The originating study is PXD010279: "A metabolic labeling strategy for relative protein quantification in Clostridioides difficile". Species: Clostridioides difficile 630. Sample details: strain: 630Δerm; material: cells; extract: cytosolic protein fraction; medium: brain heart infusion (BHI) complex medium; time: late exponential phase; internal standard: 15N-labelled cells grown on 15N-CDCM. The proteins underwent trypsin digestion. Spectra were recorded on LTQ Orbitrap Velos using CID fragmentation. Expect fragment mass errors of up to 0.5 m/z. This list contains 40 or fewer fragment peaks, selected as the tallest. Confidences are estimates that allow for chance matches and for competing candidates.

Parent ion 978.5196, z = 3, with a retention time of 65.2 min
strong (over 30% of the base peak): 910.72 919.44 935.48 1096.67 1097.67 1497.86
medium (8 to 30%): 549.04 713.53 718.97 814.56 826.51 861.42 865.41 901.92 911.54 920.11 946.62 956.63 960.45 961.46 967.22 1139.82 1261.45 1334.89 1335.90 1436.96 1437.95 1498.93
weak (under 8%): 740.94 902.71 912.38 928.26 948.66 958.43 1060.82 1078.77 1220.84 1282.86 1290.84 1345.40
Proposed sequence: TGGQIVITHEIANYPGSVPNATGPSLIAR
Conf.: probable
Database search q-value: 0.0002
Protein match: Thioredoxin reductase (trxB3, Q185M7)
Position in protein: 38-66
Organism: Clostridioides difficile
Measured neutral mass: 2932.537 Da
Order not shown by the fragments: T1-A12, P15-G16, S17-V18, P19-A21, P24-R29
Peaks accounted for:
713.53	y7
814.56	y8
1096.67	y11
549.04	y11++
1282.86	y13
1436.96	y15
718.97	y15++
1220.84	b12
1334.89	b13
1497.86	b14
826.51	b16++
919.44	b18++
1060.82	b21++
1139.82	b23++
1078.77	y11-H2O
910.72	b18-H2O++
1097.67	y11 iso1
1335.90	b13 iso1
1437.95	y15 iso1
1498.93	b14 iso1